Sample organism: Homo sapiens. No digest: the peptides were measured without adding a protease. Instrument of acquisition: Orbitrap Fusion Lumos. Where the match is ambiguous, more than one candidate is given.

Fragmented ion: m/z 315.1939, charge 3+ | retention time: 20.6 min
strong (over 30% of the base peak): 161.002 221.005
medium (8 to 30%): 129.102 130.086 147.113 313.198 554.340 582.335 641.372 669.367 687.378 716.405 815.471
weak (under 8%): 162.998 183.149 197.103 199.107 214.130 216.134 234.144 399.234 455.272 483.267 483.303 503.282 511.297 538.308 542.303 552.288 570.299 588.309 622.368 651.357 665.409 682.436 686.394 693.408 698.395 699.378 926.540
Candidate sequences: {"KVGRPTASK": "99%"}
Formula: C40H74N14O12
Precursor mass error: -1.3 ppm
Share of listed intensity explained: 37%
Bond coverage: 5 of 8
Protein's organism: Homo sapiens
Explained peaks: y(1)-H2O at 129.10; y(8) at 815.47; y(7) at 716.41; y(6)-H2O at 641.37; y(1)-NH3 at 130.09; y(1) at 147.11; int. VGR at 313.20; y(2) at 234.14; y(7)-NH3 at 699.38; y(5) at 503.28; y(2)-H2O at 216.13; y(7)-H2O at 698.40; b(6)-NH3 at 622.37; b(7)-NH3 at 693.41; b(8)^2 at 399.23